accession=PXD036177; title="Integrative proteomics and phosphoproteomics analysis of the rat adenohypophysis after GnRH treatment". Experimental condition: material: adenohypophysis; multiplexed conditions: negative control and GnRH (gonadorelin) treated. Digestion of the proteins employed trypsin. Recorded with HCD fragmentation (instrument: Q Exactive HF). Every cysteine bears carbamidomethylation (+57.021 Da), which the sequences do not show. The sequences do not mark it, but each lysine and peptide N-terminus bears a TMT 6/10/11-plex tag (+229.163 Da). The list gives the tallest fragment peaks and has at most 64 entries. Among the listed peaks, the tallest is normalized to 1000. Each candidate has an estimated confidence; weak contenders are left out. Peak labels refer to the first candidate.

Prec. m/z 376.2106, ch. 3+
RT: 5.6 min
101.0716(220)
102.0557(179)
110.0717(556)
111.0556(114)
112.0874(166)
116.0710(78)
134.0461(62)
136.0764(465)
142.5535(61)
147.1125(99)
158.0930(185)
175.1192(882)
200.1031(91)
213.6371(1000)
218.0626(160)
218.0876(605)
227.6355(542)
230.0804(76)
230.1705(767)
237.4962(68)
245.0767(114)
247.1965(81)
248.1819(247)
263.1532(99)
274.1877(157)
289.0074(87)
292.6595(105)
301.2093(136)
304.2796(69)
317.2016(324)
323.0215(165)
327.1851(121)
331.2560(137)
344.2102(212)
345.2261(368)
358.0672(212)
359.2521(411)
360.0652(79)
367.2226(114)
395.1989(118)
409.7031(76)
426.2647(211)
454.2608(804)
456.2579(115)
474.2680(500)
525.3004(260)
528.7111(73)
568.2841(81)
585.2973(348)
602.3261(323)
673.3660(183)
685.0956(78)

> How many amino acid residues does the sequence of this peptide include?
8 residues long.

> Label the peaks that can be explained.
{"101.07": "imm Q", "102.06": "imm E", "110.07": "imm H", "112.09": "imm R-NH3", "158.09": "y1-NH3", "175.12": "y1", "200.10": "internal-AQ", "227.64": "b2 2+", "230.17": "intact tag", "263.15": "b3 2+", "274.19": "y2", "292.66": "y5-H2O 2+", "317.20": "b1", "327.19": "b4 2+", "345.23": "y3", "426.26": "a2", "454.26": "b2", "456.26": "y4-H2O", "474.27": "y4", "525.30": "b3", "585.30": "y5-NH3", "602.33": "y5", "673.37": "y6"}

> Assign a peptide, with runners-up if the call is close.
SHAQEAVR - firm

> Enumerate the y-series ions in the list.
y1, y2, y3, y4, y5 and y6.

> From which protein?
Dedicator of cyto-kinesis 3 (Dock3, F1M4N6), residues 922 to 929 (shared; other genes: 1).

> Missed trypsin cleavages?
Missed sites: 0.